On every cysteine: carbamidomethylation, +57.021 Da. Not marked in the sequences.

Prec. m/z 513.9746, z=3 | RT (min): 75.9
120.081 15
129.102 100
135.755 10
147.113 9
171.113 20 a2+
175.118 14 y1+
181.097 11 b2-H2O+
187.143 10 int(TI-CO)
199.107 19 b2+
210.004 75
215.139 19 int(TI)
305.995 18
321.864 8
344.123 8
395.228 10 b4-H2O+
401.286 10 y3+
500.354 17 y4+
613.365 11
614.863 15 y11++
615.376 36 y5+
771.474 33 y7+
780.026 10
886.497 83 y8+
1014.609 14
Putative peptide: PTITLKN(deam)GVDVLIR
Estimated probability: 0.99
Chemical formula: C69H122N18O21 | Precursor error: -0.8 ppm | Explained intensity: 52% | Backbone bonds with an ion: 8 of 13 | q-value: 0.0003 | Protein match: Acetyltransferase (CD630_11900, Q18B56) | Residues: 2-15 | Protein's organism: Clostridioides difficile | Neutral mass: 1538.902 Da | Order taken from the database: P1-T2, T4-K6, G8-V9

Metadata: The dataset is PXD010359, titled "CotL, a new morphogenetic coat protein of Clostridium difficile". The material is from Clostridioides difficile 630. The study characterises CotL, a spore coat protein of Clostridioides difficile needed for assembly of the spore coat and exosporium. Shotgun proteomics of purified spores was used to identify spore proteins. Only one run, from strain 630 spores, is deposited here. Sample details: strain: 630; material: spores; extract: total spore proteins, urea 8 M. The peptides come from proteins digested with trypsin. For these measurements the instrument was Q Exactive HF and fragmentation was done by HCD.